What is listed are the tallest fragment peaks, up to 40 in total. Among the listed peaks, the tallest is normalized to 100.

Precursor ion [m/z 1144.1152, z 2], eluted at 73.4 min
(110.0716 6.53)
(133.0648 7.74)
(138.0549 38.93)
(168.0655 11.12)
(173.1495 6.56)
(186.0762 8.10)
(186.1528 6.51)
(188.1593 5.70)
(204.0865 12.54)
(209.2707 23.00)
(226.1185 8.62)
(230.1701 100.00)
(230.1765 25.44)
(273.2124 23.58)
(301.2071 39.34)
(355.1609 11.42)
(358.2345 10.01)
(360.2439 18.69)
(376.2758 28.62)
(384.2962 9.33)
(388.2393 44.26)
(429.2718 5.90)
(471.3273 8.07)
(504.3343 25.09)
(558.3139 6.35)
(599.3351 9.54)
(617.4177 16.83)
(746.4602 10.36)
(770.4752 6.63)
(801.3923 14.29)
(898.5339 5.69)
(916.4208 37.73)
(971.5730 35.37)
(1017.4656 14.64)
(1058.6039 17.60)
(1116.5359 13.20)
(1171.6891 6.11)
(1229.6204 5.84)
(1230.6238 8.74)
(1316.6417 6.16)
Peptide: (+229.16)-ASPNSDDTVLSPQELQK(+229.16)
Probability: 0.99
Calculated mass: 2286.2109 Da
Bond coverage: 13 of 16
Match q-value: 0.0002
Source protein: Armadillo repeat-containing X-linked protein 3 (ARMCX3, Q9UH62)
Residues: 109-125
Taxon: Homo sapiens
Neutral mass: 2286.216 Da
Annotated peaks: y1 at 376.2758 | y2 at 504.3343 | y3 at 617.4177 | y4 at 746.4602 | y6 at 971.5730 | y7 at 1058.6039 | y8 at 1171.6891 | b1 at 301.2071 | b2 at 388.2393 | b4 at 599.3351 | b6 at 801.3923 | b7 at 916.4208 | b8 at 1017.4656 | b9 at 1116.5359 | b10 at 1229.6204 | b11 at 1316.6417 | a1 at 273.2124 | a2 at 360.2439 | int(PQ) at 226.1185 | int(PQE) at 355.1609 | whole tag at 230.1701 | b10 iso1 at 1230.6238

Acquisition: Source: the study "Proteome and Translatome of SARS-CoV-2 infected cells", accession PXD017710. The sample derives from Homo sapiens. The enzyme used for digestion was trypsin. The peptide ions were fragmented by HCD; the mass spectrometer was Q Exactive HF.